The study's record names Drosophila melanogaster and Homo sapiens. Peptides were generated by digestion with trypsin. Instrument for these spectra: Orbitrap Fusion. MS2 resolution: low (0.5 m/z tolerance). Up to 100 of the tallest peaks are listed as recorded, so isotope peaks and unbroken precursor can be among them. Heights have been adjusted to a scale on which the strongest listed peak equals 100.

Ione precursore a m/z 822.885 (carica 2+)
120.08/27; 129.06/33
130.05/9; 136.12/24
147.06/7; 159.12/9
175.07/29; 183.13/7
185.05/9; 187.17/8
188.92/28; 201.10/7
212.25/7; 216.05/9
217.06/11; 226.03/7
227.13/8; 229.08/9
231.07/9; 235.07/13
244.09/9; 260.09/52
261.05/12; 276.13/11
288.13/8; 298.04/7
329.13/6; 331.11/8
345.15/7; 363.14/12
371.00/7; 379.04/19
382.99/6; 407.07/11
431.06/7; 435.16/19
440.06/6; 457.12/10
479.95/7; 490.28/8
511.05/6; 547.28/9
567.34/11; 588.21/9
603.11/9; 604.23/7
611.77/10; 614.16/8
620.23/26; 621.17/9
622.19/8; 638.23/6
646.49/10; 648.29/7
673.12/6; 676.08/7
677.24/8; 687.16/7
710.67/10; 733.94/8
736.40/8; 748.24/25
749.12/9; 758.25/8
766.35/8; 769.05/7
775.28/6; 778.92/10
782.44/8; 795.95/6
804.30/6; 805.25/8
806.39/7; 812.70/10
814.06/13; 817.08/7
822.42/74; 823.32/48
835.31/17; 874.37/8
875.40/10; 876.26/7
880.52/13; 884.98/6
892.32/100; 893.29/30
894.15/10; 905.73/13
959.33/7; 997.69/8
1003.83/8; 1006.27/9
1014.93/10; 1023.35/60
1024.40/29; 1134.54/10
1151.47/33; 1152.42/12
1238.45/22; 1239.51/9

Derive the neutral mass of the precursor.
The neutral mass is 1643.755 Da, from (m/z − 1.00728) × 2.

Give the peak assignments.
y8 (892.32), y9 (1023.35), b3 (260.09), y10 (1151.47), y8 13C (893.29), y9 13C (1024.40), y1 (175.07), b2 (188.92), imm(F) (120.08), y5 (620.23), y6 (748.24), y11 (1238.45), y3 (435.16), a4 (379.04), y7 (835.31), precursor-H2O++ (814.06), y10 13C (1152.42), b4 (407.07), y5 13C (621.17), y6 13C (749.12), y11 13C (1239.51), b6 (622.19), y8-H2O (874.37), y2 (288.13)

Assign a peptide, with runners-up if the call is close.
MGAFSQMGSQGQFIR (confident, 99%)

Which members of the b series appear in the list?
b2, b3, b4 and b6.

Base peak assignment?
m/z 892.32: y8, the last 8 residues (GSQGQFIR), charge 1+.